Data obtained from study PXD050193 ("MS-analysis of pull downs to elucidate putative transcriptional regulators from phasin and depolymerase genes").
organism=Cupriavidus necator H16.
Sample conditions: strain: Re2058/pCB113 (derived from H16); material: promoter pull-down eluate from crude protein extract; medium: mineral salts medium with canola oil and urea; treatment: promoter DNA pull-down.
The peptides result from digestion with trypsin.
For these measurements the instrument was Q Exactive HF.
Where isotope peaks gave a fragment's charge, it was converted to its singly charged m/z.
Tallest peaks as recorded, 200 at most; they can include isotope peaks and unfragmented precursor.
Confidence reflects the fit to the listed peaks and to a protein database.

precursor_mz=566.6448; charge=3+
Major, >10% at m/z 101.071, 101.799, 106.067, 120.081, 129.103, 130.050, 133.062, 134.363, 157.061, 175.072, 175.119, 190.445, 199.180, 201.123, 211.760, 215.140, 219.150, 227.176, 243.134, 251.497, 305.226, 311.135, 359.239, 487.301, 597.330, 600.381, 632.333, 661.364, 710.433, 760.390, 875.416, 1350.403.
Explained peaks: 175.12 (y1), 359.24 (y3), 632.33 (y6), 760.39 (y7), 875.42 (y8), 597.33 (b6), 311.14 (b3-NH3), 101.07 (a1)
Putative peptide: QQAIGVLIDQGTDALR
How sure: strong
Modified residues: none; Elemental formula: C72H124N22O25; Monoisotopic mass: 1696.9108 Da; Mass error: +1.0 ppm; Cleavages seen: 6 of 15; Protein: DNA mismatch repair protein MutS (mutS, Q0KCC0); Position in protein: 337-352; Neutral mass: 1696.913 Da; Residues the ladder does not order: Q1-V6, G11-D13, A14-L15